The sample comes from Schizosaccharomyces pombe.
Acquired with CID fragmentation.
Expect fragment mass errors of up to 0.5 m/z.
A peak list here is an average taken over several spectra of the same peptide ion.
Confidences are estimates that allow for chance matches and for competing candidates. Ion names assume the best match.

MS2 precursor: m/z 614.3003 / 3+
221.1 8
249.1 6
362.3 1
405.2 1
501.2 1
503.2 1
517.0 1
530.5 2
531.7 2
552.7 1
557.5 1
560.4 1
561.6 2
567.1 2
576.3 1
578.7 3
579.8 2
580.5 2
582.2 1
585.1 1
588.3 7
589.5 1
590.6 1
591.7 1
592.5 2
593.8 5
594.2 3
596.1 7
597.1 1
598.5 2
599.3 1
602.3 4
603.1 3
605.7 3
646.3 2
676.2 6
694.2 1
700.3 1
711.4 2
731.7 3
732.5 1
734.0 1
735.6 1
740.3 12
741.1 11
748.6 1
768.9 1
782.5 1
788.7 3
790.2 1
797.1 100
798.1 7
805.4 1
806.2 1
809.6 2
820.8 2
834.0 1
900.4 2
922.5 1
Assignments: 530.5 = y8^2+ | 594.2 = y9^2+ +Q | 740.3 = y11^2+ +EY | 797.1 = y12^2+ +L | 249.1 = b2 +TF | 598.5 = b9^2+ | 221.1 = a2
Putative peptide: TFLEYQHIYNDLER
Chance of being right: 99%
PTMs: none; Elemental formula: C84H121N21O26; Calculated mass: 1839.8792 Da; Species: Schizosaccharomyces pombe; Order not fixed by the main ion series: T1-F2, E4-Y5, H7-Y9, N10-R14